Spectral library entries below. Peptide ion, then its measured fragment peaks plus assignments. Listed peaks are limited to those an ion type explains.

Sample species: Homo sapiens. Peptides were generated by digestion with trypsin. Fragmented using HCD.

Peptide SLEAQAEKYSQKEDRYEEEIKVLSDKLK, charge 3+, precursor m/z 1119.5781
129.102 : 330 y1-H2O; 173.129 : 408 a2; 201.123 : 344 b2; 260.197 : 151 y2; 330.166 : 284 b3; 388.291 : 319 y3
401.204 : 141 b4; 590.350 : 165 y5; 600.294 : 156 b6; 703.428 : 164 y6; 875.488 : 170 y14^2; 875.994 : 200 y14^2 13C
933.011 : 147 y15^2; 1009.858 : 129 y25^3; 1113.574 : 427 precursor-H2O^3; 1113.908 : 1000 precursor-NH3^3; 1169.109 : 134 y19^2; 1169.620 : 254 y19^2 13C
1250.667 : 173 y20^2; 1314.698 : 152 y21^2; 1315.197 : 286 y21^2 13C; 1379.229 : 170 y22^2; 1414.741 : 172 y23^2; 1485.229 : 185 b25^2
1607.757 : 118 b14
Reliability: confident, 99%